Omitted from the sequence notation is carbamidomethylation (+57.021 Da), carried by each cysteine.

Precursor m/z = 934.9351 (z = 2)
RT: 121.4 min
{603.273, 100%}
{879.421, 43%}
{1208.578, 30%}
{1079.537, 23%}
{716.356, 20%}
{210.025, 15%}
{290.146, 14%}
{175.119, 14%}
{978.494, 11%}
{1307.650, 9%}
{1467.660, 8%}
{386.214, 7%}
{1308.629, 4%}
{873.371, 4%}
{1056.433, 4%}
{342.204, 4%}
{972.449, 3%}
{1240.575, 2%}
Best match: VASGSCVETVYIPTDDR (99%)
Elemental formula: C78H125N21O30S
Calculated monoisotopic mass: 1867.8622 Da
Precursor error: -3.5 ppm
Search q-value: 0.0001
Protein match: Dual-specificity RNA methyltransferase RlmN (rlmN, Q88PK0)
Organism: Pseudomonas putida
Ion assignments: y5 603.273, y7 879.421, y10 1208.578, y9 1079.537, y6 716.356, y2 290.146, y1 175.119, y8 978.494, y11 1307.650, b9-H2O 873.371, b10-H2O 972.449

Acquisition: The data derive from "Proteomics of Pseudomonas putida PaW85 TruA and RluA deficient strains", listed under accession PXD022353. The sample material stems from Pseudomonas putida KT2440. Experimental condition: strain: PaW85 (KT2440 isogenic); material: whole cells; genotype: truA deletion; medium: M9 glucose + casamino acids; time: mid-log phase. The digesting enzyme was trypsin. Run on LTQ Orbitrap XL.